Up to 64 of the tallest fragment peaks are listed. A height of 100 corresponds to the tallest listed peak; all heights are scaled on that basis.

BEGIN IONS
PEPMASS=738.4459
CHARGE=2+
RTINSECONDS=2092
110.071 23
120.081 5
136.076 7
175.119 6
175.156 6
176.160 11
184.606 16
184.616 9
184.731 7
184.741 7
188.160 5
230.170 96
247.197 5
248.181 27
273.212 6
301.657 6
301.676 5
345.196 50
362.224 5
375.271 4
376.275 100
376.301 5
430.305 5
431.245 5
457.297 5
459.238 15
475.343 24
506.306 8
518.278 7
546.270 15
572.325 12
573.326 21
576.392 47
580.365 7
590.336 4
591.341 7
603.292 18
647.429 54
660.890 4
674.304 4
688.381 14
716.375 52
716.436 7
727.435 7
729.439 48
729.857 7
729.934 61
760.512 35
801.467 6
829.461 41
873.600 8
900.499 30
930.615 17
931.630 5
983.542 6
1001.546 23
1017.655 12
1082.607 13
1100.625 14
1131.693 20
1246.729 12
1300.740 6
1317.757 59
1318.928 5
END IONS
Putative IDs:
1. [+229.1629]-DNSGLLATVK[+229.1629] (high)
Elemental formula: C59[13C]8H116N14[15N]2O20 | Calculated monoisotopic mass: 1474.8761 Da | Bonds covered: 9 of 9 | Precursor neutral mass: 1474.877 Da
Annotation: 376.275 [y1 +K[+229.1629]], 475.343 [y2 +V], 576.392 [y3 +T], 647.429 [y4 +A], 760.512 [y5 +L], 873.600 [y6 +L], 930.615 [y7 +G], 1017.655 [y8 +S], 1131.693 [y9 +N], 345.196 [b1 +[+229.1629]-D], 459.238 [b2 +N], 546.270 [b3 +S], 603.292 [b4 +G], 716.375 [b5 +L], 829.461 [b6 +L], 900.499 [b7 +A], 1001.546 [b8 +T], 457.297 [y7-NH3^2+], 983.542 [b8-H2O], 1082.607 [b9-H2O], 431.245 [a2], 518.278 [a3], 688.381 [a5], 801.467 [a6], 729.439 [p-H2O^2+], 729.934 [p-NH3^2+], 230.170 [whole tag]

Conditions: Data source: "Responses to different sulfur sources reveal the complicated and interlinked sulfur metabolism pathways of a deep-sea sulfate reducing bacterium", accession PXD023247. Taxonomy: Oceanidesulfovibrio marinus. Experimental condition: run type: fraction series; strain: CS1; material: cells. Protein digestion was performed with trypsin. Recorded with HCD fragmentation (instrument: Q Exactive Plus).